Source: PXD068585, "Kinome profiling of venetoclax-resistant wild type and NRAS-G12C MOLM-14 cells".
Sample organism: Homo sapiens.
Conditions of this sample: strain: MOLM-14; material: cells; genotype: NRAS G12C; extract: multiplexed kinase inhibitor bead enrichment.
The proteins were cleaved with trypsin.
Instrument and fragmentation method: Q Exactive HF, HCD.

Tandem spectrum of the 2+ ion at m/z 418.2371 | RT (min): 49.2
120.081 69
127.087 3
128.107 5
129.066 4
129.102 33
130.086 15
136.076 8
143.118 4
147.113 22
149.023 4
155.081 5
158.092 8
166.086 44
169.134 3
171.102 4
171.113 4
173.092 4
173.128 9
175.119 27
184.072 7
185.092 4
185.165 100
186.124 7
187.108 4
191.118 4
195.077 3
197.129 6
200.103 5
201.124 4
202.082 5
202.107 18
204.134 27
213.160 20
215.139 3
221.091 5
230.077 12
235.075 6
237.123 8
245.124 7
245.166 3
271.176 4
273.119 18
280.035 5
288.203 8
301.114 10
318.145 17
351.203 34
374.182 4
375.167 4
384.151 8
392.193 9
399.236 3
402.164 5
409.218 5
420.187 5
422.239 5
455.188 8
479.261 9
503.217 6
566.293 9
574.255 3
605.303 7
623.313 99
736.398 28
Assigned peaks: y1 +K at 147.113; y2 +G at 204.134; y3 +F at 351.203; y4 +A at 422.239; y5 +G at 479.261; y6 +S at 566.293; y7 +G at 623.313; y8 +L at 736.398; b2 +VL at 213.160; y1-18 at 129.102; y1-17 at 130.086; y2-18 at 186.124; y2-17 at 187.108; y7-18 at 605.303; a2 at 185.165; int(GA) at 129.066; int(LG-28) at 143.118; int(LG) at 171.113; int(GSG-18) at 184.072; int(GSG) at 202.082; int(GSGA) at 273.119; immonium F at 120.081
Top candidate: VLGSGAFGK [firm]
Chemical formula: C38H62N10O11; Calculated monoisotopic mass: 834.4600 Da; Error: -0.4 ppm; Matched intensity: 62%; Neutral mass: 834.460 Da; Order not fixed by the main ion series: none